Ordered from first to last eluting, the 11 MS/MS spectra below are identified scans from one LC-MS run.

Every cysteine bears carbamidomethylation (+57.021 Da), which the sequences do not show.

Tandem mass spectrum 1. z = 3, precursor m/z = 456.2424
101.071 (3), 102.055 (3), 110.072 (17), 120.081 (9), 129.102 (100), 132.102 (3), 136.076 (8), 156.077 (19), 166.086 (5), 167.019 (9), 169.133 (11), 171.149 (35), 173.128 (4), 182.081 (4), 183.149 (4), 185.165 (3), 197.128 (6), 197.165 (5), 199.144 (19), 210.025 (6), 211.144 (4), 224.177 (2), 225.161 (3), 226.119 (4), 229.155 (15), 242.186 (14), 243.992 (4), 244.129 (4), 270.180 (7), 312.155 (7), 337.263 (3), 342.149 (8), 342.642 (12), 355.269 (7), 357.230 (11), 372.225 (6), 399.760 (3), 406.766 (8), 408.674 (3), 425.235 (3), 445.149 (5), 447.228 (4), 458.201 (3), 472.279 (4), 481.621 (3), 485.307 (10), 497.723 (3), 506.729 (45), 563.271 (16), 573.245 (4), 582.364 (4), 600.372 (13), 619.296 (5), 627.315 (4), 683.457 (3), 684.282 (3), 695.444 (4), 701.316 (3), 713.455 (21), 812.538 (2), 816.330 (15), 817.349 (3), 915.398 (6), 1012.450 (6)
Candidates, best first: {"LKLPVDQKCEH": "99%"}
Modified residues: only the fixed ones; Intensity explained: 37%; Bonds covered: 8 of 10; Taxon: Homo sapiens; Precursor neutral mass: 1365.705 Da
Peaks accounted for: {"101.07": "immonium Q", "102.06": "immonium E", "110.07": "immonium H", "156.08": "y(1)", "169.13": "b(3)-H2O(2+)", "224.18": "b(2)-H2O", "225.16": "b(2)-NH3", "242.19": "b(2)", "312.16": "int PVD", "337.26": "b(3)-H2O", "342.15": "y(5)-H2O(2+)", "342.64": "y(5)-NH3(2+)", "355.27": "b(3)", "445.15": "y(3)", "458.20": "y(7)(2+)", "497.72": "y(8)-H2O(2+)", "506.73": "y(8)(2+)", "563.27": "y(9)(2+)", "573.25": "y(4)", "627.32": "y(10)(2+)", "684.28": "y(5)-NH3", "816.33": "y(6)", "915.40": "y(7)", "1012.45": "y(8)"}

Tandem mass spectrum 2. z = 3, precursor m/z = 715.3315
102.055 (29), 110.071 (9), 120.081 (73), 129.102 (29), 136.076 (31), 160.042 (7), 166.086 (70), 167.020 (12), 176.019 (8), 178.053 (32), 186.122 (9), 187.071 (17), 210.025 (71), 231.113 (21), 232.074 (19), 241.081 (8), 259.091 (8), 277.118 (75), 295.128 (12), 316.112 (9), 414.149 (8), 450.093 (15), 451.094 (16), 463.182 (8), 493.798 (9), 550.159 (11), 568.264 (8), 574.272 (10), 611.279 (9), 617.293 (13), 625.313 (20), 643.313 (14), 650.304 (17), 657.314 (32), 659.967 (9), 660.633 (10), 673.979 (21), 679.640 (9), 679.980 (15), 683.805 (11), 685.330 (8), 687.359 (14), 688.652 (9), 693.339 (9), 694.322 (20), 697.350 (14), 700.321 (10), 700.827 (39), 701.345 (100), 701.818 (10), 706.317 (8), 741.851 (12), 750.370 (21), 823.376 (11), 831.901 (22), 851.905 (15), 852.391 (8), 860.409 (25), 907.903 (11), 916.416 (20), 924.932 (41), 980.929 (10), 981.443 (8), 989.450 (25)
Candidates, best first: {"GGTGKKSHNKQFDNYGEEF selected as M+1": "90%"}
Modified residues: none; Intensity explained: 39%; Bonds covered: 5 of 18; Taxon: Homo sapiens; Precursor neutral mass: 2142.973 Da (M+1 peak)
Peaks accounted for: {"102.06": "immonium E", "110.07": "immonium H", "120.08": "immonium F", "136.08": "immonium Y", "166.09": "y(1)", "277.12": "y(2)-H2O", "295.13": "y(2)", "316.11": "int GEE", "463.18": "y(4)-H2O", "741.85": "b(14)-NH3(2+)", "750.37": "b(14)(2+)", "831.90": "b(15)(2+)", "851.91": "b(16)-NH3(2+)", "860.41": "b(16)(2+)", "916.42": "b(17)-NH3(2+)", "924.93": "b(17)(2+)", "989.45": "b(18)(2+)"}

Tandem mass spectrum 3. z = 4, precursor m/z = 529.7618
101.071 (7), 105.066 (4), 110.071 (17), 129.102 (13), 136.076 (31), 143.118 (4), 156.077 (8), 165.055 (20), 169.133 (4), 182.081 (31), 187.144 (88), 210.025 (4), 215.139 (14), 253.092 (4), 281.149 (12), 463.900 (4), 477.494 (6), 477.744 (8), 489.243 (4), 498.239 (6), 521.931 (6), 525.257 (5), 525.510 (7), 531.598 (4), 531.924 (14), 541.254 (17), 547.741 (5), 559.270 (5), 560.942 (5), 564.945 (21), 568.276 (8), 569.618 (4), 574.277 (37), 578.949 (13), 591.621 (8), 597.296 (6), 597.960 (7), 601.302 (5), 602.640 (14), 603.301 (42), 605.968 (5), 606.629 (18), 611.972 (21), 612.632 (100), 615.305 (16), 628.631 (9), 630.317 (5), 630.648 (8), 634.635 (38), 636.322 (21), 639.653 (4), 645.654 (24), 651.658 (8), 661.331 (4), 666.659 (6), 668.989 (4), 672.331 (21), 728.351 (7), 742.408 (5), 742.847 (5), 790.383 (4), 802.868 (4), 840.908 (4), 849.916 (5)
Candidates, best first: {"TLEIREGRGCGPEKDHVY": "99%"}
Modified residues: only the fixed ones; Intensity explained: 51%; Bonds covered: 9 of 17; Taxon: Homo sapiens; Precursor neutral mass: 2115.018 Da
Peaks accounted for: {"110.07": "immonium H", "136.08": "immonium Y", "182.08": "y(1)", "187.14": "a(2)", "215.14": "b(2)", "253.09": "int DH", "281.15": "y(2)", "525.26": "parent-H2O(4+)", "525.51": "parent-H2O(4+) M+1", "591.62": "y(15)(3+)", "612.63": "b(16)(3+)", "615.31": "b(11)(2+)", "634.64": "y(16)(3+)", "645.65": "b(17)(3+)", "661.33": "y(5)", "672.33": "y(17)(3+)", "728.35": "b(13)(2+)", "742.41": "b(6)", "840.91": "b(15)-H2O(2+)", "849.92": "b(15)(2+)"}

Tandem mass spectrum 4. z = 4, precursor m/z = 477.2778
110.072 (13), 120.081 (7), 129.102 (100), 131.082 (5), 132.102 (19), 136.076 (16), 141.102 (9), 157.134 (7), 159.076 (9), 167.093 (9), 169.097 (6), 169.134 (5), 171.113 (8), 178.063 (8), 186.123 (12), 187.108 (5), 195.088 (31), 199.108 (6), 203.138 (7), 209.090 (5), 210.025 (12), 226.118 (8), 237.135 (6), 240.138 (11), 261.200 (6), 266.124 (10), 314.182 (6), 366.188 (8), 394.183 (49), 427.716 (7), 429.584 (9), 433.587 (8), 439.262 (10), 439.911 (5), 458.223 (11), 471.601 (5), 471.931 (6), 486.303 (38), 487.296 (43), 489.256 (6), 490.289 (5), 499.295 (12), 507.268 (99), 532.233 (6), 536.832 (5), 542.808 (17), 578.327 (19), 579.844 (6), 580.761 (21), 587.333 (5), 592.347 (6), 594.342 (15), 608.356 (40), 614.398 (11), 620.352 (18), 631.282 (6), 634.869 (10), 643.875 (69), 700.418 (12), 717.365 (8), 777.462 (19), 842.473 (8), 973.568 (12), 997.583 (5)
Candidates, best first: {"GHAGAIIAGGKGGAKEKISAL": "99%"}
Modified residues: none; Intensity explained: 46%; Bonds covered: 10 of 20; Taxon: Homo sapiens; Precursor neutral mass: 1905.082 Da
Peaks accounted for: {"110.07": "immonium H", "131.08": "int SA-CO", "132.10": "y(1)", "159.08": "int SA", "167.09": "a(2)", "186.12": "int GK", "195.09": "b(2)", "203.14": "y(2)", "266.12": "b(3)", "314.18": "int AGGK", "366.19": "a(5)", "394.18": "b(5)", "429.58": "y(14)(3+)", "489.26": "b(6)-H2O", "507.27": "b(6)", "579.84": "y(12)(2+)", "608.36": "y(13)(2+)", "620.35": "b(7)", "634.87": "y(14)-H2O(2+)", "643.88": "y(14)(2+)", "700.42": "y(15)(2+)", "973.57": "y(10)"}

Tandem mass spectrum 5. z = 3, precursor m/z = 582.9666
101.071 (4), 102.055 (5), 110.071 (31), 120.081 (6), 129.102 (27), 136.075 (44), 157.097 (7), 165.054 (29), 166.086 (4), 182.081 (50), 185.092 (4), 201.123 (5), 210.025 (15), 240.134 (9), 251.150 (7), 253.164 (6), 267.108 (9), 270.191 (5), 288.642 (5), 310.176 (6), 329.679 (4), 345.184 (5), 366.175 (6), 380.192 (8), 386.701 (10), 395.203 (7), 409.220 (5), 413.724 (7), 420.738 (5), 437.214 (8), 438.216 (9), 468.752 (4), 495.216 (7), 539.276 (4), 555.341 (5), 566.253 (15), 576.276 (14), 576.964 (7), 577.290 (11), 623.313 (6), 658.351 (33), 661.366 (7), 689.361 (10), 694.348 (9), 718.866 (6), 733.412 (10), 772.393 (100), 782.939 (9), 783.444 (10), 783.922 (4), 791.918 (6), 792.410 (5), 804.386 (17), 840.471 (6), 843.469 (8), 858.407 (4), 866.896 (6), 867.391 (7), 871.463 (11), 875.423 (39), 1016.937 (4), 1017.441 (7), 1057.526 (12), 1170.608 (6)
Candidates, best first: {"IRVSSDNVADLHEKY selected as M+1": "99%"}
Modified residues: none; Intensity explained: 66%; Bonds covered: 9 of 14; Taxon: Homo sapiens; Precursor neutral mass: 1745.878 Da (M+1 peak)
Peaks accounted for: {"102.06": "immonium E", "110.07": "immonium H", "136.08": "immonium Y", "182.08": "y(1)", "251.15": "int LH", "253.16": "b(2)-NH3", "267.11": "int HE", "270.19": "b(2)", "288.64": "y(4)(2+)", "310.18": "y(2)", "329.68": "b(6)(2+)", "345.18": "y(5)(2+)", "366.18": "int DLH", "380.19": "int LHE", "386.70": "b(7)(2+)", "395.20": "int HEK", "437.21": "int ADLH", "438.22": "y(7)(2+)", "495.22": "int DLHE", "576.28": "y(4)", "577.29": "b(11)-NH3(2+)", "658.35": "b(6)", "689.36": "y(5)", "718.87": "b(13)(2+)", "772.39": "b(7)", "804.39": "y(6)", "843.47": "a(8)", "871.46": "b(8)", "875.42": "y(7)", "1057.53": "b(10)", "1170.61": "b(11)"}

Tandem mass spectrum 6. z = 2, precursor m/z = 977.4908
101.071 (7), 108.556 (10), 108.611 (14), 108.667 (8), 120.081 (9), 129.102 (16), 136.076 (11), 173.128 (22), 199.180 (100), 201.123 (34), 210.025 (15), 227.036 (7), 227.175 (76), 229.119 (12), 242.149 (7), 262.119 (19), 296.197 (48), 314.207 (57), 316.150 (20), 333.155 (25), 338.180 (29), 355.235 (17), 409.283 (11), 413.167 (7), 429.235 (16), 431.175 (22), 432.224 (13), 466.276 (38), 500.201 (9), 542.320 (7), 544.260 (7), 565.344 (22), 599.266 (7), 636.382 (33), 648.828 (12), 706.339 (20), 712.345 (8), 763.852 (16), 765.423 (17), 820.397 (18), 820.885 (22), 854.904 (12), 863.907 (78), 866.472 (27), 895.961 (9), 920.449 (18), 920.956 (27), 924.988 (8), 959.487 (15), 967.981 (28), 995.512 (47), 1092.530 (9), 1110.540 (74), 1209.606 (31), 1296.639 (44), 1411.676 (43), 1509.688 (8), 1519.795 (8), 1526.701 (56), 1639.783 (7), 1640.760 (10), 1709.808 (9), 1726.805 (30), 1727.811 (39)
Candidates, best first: {"LLSLDDSVDETEAVKRY selected as M+1": "99%"}
Modified residues: none; Intensity explained: 80%; Bonds covered: 15 of 16; Taxon: Homo sapiens; Precursor neutral mass: 1952.967 Da (M+1 peak)
Peaks accounted for: {"136.08": "immonium Y", "173.13": "int LS-CO", "199.18": "a(2)", "201.12": "int LS", "227.18": "b(2)", "229.12": "int LD", "296.20": "b(3)-H2O", "314.21": "b(3)", "316.15": "int SLD", "338.18": "y(2)", "409.28": "b(4)-H2O", "429.24": "int LSLD", "431.18": "int SLDD", "466.28": "y(3)", "542.32": "b(5)", "565.34": "y(4)", "636.38": "y(5)", "648.83": "y(11)(2+)", "706.34": "y(12)(2+)", "763.85": "y(13)(2+)", "765.42": "y(6)", "820.40": "y(14)(2+)", "854.90": "y(15)-H2O(2+)", "863.91": "y(15)(2+)", "866.47": "y(7)", "920.45": "y(16)(2+)", "920.96": "y(16)(2+) M+1", "967.98": "parent-H2O(2+)", "995.51": "y(8)", "1092.53": "y(9)-H2O", "1110.54": "y(9)", "1209.61": "y(10)", "1296.64": "y(11)", "1411.68": "y(12)", "1526.70": "y(13)", "1639.78": "y(14)", "1726.81": "y(15)", "1727.81": "y(15) M+1"}

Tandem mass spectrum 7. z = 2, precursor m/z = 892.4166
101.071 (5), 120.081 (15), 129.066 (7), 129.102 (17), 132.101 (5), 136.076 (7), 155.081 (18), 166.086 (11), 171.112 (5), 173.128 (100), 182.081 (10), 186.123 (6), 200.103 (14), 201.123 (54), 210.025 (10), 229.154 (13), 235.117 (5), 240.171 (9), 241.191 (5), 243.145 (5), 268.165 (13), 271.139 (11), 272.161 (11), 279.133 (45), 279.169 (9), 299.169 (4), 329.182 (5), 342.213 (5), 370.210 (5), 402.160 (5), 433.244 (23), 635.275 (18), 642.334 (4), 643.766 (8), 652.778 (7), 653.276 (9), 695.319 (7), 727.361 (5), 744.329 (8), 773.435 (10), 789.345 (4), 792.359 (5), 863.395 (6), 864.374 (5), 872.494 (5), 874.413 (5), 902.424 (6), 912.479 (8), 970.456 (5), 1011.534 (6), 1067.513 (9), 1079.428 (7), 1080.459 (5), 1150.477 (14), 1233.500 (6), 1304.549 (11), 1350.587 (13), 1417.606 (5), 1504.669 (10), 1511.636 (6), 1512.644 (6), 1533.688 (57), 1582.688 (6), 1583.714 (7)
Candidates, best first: {"SIAGGTDNPHIGDDPGIF selected as M+1": "90%"}
Modified residues: none; Intensity explained: 42%; Bonds covered: 8 of 17; Taxon: Homo sapiens; Precursor neutral mass: 1782.819 Da (M+1 peak)
Peaks accounted for: {"120.08": "immonium F", "166.09": "y(1)", "173.13": "a(2)", "201.12": "b(2)", "268.17": "int PGI", "272.16": "b(3)", "279.17": "y(2)", "299.17": "int IAGG", "329.18": "b(4)", "433.24": "y(4)", "635.28": "int PHIGDD", "744.33": "b(16)-NH3(2+)", "970.46": "y(9)", "1067.51": "y(10)", "1350.59": "b(14)", "1504.67": "b(16)", "1582.69": "y(16)"}

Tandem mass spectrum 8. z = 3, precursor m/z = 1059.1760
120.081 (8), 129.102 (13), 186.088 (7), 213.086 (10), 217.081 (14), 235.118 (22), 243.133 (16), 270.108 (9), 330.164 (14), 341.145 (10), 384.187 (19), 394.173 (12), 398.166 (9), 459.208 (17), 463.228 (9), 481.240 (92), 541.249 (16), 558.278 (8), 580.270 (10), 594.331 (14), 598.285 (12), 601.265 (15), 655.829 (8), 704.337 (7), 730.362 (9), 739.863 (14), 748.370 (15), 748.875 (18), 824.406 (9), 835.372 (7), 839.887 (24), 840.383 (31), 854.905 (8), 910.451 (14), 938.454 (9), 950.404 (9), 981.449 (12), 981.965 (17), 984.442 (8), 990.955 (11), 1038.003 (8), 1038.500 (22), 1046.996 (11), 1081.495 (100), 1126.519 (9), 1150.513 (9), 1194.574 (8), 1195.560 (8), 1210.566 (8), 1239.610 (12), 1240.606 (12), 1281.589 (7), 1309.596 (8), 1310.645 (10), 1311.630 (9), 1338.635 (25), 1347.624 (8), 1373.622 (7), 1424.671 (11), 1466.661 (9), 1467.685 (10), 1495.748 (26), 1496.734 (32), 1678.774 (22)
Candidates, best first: {"TDLEVSHKSEIANAPDGAGSLPCTELPHDL selected as M+2": "98%"}
Modified residues: only the fixed ones; Intensity explained: 78%; Bonds covered: 17 of 29; Taxon: Homo sapiens; Precursor neutral mass: 3174.506 Da (M+2 peak)
Peaks accounted for: {"186.09": "int AN", "213.09": "int PD", "217.08": "b(2)", "235.12": "int PH", "243.13": "int LE", "270.11": "int PDG", "330.16": "b(3)", "341.15": "int APDG", "384.19": "y(3)", "398.17": "int NAPD", "459.21": "b(4)", "463.23": "y(4)-H2O", "481.24": "y(4)", "541.25": "y(9)(2+)", "558.28": "b(5)", "594.33": "y(5)", "601.27": "int PCTEL", "655.83": "b(12)(2+)", "704.34": "b(13)-NH3(2+)", "739.86": "b(14)-NH3(2+)", "748.37": "b(14)(2+)", "748.88": "b(14)(2+) M+1", "824.41": "y(7)", "839.89": "y(16)(2+)", "840.38": "y(16)(2+) M+1", "910.45": "b(8)", "938.45": "b(19)-NH3(2+)", "981.45": "b(20)-H2O(2+)", "981.97": "b(20)-NH3(2+)", "984.44": "y(8)", "1038.00": "b(21)-H2O(2+)", "1038.50": "b(21)-NH3(2+)", "1047.00": "b(21)(2+)", "1081.50": "y(9)", "1126.52": "b(10)", "1194.57": "y(10)", "1239.61": "b(11)", "1240.61": "b(11) M+1", "1281.59": "b(25)-H2O(2+)", "1310.65": "b(12)", "1338.64": "y(12)", "1495.75": "b(14)", "1678.77": "y(16)"}

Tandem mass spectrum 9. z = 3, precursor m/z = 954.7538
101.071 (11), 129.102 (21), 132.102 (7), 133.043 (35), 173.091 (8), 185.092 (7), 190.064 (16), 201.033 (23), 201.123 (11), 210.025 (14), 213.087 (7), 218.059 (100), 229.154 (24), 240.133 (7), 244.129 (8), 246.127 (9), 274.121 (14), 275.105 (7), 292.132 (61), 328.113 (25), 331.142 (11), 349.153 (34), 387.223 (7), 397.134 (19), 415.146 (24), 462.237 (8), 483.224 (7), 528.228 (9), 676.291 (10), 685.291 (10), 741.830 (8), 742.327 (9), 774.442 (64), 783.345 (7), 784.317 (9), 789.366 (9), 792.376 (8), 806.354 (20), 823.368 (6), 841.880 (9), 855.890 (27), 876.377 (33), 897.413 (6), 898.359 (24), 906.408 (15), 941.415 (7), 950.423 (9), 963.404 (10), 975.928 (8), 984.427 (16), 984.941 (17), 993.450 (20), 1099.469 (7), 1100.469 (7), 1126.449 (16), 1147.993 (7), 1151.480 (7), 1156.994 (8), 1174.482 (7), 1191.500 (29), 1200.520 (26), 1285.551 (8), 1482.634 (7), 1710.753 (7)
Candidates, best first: {"GSATTDNHNPMKDIEVTSSPDDSIGCL selected as M+1": "99%"}
Modified residues: only the fixed ones; Intensity explained: 72%; Bonds covered: 16 of 26; Taxon: Homo sapiens; Precursor neutral mass: 2861.240 Da (M+1 peak)
Peaks accounted for: {"132.10": "y(1)", "133.04": "immonium C(cam)", "173.09": "int AT", "185.09": "int SP", "190.06": "int GC-CO", "201.12": "int VT", "213.09": "int PD", "218.06": "int GC", "244.13": "int KD", "274.12": "y(2)-H2O", "292.13": "y(2)", "328.11": "int PDD", "331.14": "y(3)-H2O", "349.15": "y(3)", "415.15": "int SPDD", "462.24": "y(4)", "528.23": "int PDDSI", "676.29": "b(13)-H2O(2+)", "685.29": "b(13)(2+)", "741.83": "b(14)(2+)", "742.33": "b(14)(2+) M+1", "784.32": "b(8)", "806.35": "b(15)(2+)", "855.89": "b(16)(2+)", "876.38": "y(8)", "897.41": "b(17)-H2O(2+)", "898.36": "b(9)", "906.41": "b(17)(2+)", "941.42": "b(18)-NH3(2+)", "963.40": "y(9)", "984.43": "b(19)-H2O(2+)", "984.94": "b(19)-NH3(2+)", "993.45": "b(19)(2+)", "1099.47": "b(21)(2+)", "1126.45": "b(11)", "1147.99": "b(22)-H2O(2+)", "1151.48": "y(11)", "1156.99": "b(22)(2+)", "1191.50": "b(23)-H2O(2+)", "1200.52": "b(23)(2+)", "1285.55": "b(25)(2+)", "1710.75": "b(16)"}

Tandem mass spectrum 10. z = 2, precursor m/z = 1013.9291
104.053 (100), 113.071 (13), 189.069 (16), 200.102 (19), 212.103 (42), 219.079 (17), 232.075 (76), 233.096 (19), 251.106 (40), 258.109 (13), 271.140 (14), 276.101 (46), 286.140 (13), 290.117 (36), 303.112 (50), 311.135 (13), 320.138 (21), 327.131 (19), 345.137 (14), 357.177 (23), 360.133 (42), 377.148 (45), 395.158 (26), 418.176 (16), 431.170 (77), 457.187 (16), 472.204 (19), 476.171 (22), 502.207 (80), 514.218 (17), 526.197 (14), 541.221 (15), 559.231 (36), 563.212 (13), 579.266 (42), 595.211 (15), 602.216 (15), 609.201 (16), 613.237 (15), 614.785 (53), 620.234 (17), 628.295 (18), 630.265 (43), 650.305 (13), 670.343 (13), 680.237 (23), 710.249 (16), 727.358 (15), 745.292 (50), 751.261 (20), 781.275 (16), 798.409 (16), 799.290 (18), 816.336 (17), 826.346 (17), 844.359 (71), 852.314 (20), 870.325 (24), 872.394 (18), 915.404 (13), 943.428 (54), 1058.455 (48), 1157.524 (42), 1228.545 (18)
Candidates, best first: {"ACAQAGADVVDVAADSMSGMT": "99%"}
Modified residues: only the fixed ones; Intensity explained: 69%; Bonds covered: 16 of 20; Taxon: Homo sapiens; Precursor neutral mass: 2025.844 Da
Peaks accounted for: {"104.05": "immonium M", "189.07": "int GM", "200.10": "int AQ", "219.08": "int SM", "232.08": "b(2)", "233.10": "y(2)-H2O", "251.11": "y(2)", "258.11": "int AAD", "271.14": "int AQA", "276.10": "int MSG", "286.14": "int ADV", "290.12": "y(3)-H2O", "303.11": "b(3)", "345.14": "int AADS", "357.18": "int DVAA", "360.13": "int CAQ", "377.15": "y(4)-H2O", "395.16": "y(4)", "431.17": "b(4)", "502.21": "b(5)", "526.20": "y(5)", "541.22": "b(6)-H2O", "559.23": "b(6)", "613.24": "y(6)", "630.27": "b(7)", "710.25": "y(7)-H2O", "745.29": "b(8)", "799.29": "y(8)", "826.35": "b(9)-H2O", "844.36": "b(9)", "852.31": "y(9)-H2O", "870.33": "y(9)", "943.43": "b(10)", "1058.46": "b(11)", "1157.52": "b(12)"}

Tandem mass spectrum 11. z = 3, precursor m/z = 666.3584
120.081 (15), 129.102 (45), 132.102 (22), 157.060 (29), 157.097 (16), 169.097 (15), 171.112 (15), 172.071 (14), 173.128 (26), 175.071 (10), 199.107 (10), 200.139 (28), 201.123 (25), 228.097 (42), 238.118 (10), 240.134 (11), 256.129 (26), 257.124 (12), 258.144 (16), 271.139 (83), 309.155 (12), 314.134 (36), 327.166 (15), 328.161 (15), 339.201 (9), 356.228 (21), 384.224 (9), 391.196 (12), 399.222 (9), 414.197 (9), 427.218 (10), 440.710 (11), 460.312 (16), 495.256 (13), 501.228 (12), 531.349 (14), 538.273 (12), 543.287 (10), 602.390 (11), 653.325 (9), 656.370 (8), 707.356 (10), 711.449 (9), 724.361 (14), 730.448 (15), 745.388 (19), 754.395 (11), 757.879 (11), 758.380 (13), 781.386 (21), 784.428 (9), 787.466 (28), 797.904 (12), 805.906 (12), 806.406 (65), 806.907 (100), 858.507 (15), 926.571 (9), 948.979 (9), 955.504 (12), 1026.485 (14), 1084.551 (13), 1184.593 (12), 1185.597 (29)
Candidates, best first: {"SSAPASPAASAAGLAGQAAKSLL": "99%"}
Modified residues: none; Intensity explained: 36%; Bonds covered: 11 of 22; Precursor neutral mass: 1996.053 Da
Peaks accounted for: {"132.10": "y(1)", "157.06": "b(2)-H2O", "175.07": "b(2)", "228.10": "b(3)-H2O", "238.12": "int SAP-H2O", "240.13": "int APA", "256.13": "int SAP", "257.12": "int AGQ", "271.14": "int QAA", "327.17": "int SAPA", "328.16": "int AGQA", "414.20": "b(5)", "460.31": "y(4)", "495.26": "int PASPAA", "501.23": "b(6)", "531.35": "y(5)", "602.39": "y(6)", "656.37": "y(15)-NH3(2+)", "730.45": "y(7)", "787.47": "y(8)", "858.51": "y(9)", "1026.49": "b(13)"}

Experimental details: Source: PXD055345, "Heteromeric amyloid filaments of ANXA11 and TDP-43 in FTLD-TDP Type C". The origin of the sample is Homo sapiens. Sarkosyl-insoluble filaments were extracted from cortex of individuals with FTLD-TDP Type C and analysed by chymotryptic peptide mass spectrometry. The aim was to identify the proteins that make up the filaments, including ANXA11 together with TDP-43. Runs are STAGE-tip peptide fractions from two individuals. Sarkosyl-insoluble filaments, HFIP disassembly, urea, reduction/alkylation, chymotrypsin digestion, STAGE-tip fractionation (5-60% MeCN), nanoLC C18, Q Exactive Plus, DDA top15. Experimental condition: material: prefrontal cortex, sarkosyl-insoluble filament extract; clinical group: FTLD-TDP type C; extract: sarkosyl-insoluble, chymotrypsin digest; fraction: 2. The protein sample was treated with chymotrypsin for digestion. The peptide ions were fragmented by HCD; the mass spectrometer was Q Exactive Plus.